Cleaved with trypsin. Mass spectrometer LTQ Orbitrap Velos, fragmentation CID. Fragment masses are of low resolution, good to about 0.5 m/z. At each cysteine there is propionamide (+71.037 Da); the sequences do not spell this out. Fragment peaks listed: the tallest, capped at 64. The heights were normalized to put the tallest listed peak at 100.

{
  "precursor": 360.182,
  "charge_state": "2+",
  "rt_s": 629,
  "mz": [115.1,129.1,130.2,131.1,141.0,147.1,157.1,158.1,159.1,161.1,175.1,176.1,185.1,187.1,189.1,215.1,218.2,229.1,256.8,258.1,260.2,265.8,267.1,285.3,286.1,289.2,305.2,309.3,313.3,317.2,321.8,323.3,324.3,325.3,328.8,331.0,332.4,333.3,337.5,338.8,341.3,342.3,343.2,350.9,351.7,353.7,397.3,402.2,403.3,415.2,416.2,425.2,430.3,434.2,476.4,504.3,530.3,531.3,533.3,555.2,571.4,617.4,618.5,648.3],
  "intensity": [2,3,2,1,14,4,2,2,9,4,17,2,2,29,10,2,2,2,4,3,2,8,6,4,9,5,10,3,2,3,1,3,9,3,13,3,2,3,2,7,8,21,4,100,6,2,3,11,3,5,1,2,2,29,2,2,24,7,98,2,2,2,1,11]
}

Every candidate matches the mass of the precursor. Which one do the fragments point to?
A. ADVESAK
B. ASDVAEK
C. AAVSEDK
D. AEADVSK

Answer A: ADVESAK. Ion types: b and y; matched: 11 for A, 4 for B, 5 for C and 5 for D.

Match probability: 0.99
Assigned peaks: 129.1 y1-H2O, 147.1 y1, 159.1 a2, 187.1 b2, 267.1 y5++, 286.1 b3, 305.2 y3, 350.9 precursor-H2O++, 397.3 b4-H2O, 415.2 b4, 434.2 y4, 533.3 y5, 648.3 y6